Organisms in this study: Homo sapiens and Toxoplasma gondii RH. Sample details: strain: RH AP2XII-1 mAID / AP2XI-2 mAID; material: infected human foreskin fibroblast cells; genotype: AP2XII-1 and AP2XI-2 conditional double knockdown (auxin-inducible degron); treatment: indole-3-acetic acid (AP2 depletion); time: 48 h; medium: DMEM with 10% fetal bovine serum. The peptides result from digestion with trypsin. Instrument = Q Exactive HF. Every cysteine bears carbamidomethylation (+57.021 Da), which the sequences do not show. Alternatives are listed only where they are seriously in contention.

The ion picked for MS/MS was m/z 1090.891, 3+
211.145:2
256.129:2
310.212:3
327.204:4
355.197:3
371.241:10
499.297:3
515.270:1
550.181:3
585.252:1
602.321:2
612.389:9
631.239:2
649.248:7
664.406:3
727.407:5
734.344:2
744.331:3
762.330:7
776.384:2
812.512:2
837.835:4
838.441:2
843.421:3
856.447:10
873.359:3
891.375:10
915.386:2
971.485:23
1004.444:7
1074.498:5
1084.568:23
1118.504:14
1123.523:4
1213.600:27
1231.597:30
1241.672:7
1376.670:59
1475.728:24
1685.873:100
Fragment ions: 371.24 = y3, 499.30 = y4, 612.39 = y5, 727.41 = y6, 856.45 = y7, 971.49 = y8, 1084.57 = y9, 1213.60 = y10, 1376.67 = y11, 1475.73 = y12, 1685.87 = y14, 550.18 = b5, 649.25 = b6, 762.33 = b7, 891.38 = b8, 1004.44 = b9, 1118.50 = b10, 1231.60 = b11, 355.20 = y6-H2O++, 838.44 = y7-H2O, 585.25 = b6-CH4SO, 631.24 = b6-H2O, 744.33 = b7-H2O, 873.36 = b8-H2O, 211.15 = internal-IP, 256.13 = internal-PTG, 310.21 = internal-VPL, 602.32 = internal-PLVYE
Candidate peptides: {"M[Oxidation]SDEAVLELNIPTGVPLVYELDEDLQPVR": 0.99}
Modified residues: oxidation on M1; Elemental formula: C144H232N34O50S; Theoretical neutral mass: 3269.6377 Da; Intensity explained: 91%; Backbone bonds with an ion: 18 of 28; Precursor neutral mass: 3269.651 Da